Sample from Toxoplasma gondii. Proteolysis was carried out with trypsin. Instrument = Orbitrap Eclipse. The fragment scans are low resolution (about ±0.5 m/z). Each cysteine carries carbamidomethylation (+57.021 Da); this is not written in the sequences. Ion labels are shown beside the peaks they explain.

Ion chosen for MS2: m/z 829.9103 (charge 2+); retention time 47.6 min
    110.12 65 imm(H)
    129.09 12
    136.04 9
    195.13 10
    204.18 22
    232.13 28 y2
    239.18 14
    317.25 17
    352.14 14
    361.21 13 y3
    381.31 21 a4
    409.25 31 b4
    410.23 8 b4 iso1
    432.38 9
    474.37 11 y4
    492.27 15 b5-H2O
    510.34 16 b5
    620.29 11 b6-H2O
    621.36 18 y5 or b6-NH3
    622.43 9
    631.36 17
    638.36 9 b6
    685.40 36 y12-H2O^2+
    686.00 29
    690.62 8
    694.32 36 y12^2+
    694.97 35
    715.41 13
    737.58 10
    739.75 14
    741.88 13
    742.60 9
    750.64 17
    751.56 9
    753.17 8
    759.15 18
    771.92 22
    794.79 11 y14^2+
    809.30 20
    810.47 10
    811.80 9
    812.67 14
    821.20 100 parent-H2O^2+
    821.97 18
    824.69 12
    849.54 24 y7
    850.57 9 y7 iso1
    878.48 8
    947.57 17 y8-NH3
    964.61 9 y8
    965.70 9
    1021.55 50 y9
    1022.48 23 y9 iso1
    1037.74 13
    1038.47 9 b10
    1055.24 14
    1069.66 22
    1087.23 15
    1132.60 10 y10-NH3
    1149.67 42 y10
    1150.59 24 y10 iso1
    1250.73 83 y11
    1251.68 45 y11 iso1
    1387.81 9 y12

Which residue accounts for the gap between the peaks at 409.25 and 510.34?
Gap: 101.09 | Match: threonine (T) | Residue mass: 101.05

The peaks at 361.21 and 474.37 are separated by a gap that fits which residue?
Gap of 113.16 observed, consistent with residue mass 113.08 for leucine or isoleucine (L/I).

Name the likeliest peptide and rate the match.
ASLHTQGDVEFLEGR 99%

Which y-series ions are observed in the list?
y2, y3, y4, y7, y8, y9, y10, y11, y12 and y14.